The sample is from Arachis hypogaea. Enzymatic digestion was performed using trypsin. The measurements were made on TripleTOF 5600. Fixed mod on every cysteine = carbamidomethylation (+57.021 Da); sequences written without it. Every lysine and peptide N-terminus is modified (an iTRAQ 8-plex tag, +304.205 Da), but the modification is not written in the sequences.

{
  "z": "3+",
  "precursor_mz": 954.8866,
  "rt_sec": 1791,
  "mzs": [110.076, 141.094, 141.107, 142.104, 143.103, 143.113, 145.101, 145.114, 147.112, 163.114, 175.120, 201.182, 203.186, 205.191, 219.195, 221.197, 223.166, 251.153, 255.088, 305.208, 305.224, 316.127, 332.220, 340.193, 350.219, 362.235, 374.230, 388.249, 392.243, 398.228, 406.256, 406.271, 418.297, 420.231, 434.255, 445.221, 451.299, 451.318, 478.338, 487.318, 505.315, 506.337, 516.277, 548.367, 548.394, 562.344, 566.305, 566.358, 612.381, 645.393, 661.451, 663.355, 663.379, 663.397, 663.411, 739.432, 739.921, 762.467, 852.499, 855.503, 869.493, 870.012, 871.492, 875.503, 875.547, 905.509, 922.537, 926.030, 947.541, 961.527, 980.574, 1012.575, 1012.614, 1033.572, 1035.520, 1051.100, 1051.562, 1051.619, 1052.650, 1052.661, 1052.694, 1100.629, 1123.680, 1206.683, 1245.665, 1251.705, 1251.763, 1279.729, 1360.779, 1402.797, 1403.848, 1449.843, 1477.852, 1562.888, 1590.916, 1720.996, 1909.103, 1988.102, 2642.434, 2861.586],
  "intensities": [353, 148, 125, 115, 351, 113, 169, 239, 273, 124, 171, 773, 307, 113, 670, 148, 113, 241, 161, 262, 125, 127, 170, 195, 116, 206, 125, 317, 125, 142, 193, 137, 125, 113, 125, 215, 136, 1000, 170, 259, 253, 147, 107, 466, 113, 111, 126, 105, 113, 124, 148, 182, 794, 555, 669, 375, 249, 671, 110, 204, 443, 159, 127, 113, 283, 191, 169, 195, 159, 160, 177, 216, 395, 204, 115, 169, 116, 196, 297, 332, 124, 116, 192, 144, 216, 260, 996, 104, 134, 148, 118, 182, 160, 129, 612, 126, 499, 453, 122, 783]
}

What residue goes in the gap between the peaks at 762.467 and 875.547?
That is a gap of 113.080, so it matches leucine or isoleucine (L/I) (residue mass 113.084).

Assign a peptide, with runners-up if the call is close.
SKLDAQPELFIHIVPDK (99%)

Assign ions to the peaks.
int(HIV) = 350.219 | b1 = 392.243 | y1 = 451.318 | b5++ = 562.344 | y3-H2O = 645.393 | y3 = 663.397 | b8++ = 739.432 | y4 = 762.467 | b10++ = 869.493 | y5 = 875.547 | b11++ = 926.030 | y6 = 1012.614 | b13++ = 1051.100 | b4 = 1052.661 | b14++ = 1100.629 | b5 = 1123.680 | b16++ = 1206.683 | b6 = 1251.763 | a8 = 1449.843 | b8 = 1477.852 | b9 = 1590.916 | b10-NH3 = 1720.996